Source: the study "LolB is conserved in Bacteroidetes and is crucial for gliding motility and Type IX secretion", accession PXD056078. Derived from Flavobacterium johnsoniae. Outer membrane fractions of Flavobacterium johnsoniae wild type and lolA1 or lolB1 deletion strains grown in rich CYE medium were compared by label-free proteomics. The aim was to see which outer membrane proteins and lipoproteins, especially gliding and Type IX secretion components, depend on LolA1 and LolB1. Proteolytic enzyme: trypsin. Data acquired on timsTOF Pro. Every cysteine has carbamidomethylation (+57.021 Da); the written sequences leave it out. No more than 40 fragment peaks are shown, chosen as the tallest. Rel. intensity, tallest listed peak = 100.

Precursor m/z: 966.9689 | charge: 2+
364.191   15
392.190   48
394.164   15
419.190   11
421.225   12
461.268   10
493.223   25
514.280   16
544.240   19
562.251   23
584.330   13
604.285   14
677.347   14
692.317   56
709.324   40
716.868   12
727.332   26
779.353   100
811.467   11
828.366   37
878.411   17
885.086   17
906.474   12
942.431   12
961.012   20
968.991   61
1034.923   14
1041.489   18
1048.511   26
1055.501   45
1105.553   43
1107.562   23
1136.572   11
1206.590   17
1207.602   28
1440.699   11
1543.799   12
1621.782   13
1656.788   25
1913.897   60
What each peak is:
692.317: y6
779.353: y7 +S
878.411: y8 +V
1048.511: y10 +GI
1105.553: y11 +G
1206.590: y12 +T
677.347: y13(2+) +F
1440.699: y14 +S
493.223: b4
727.332: b6 +SF
828.366: b7 +T
942.431: b9 +GG
1055.501: b10 +I
562.251: b5-18
709.324: b6-18
1136.572: b11-18
364.191: a3
Assignment: DYITSFTGGIVSSDSDIR
ID confidence: 0.99
Share of listed intensity explained: 52% | Bonds covered: 9 of 17 | Protein: Alpha-2-macroglobulin domain protein (SAMN05444388_101405, A0A1M5GGP9) | Organism: Flavobacterium johnsoniae | Stretches of unproven order: D1-T4, S13-R18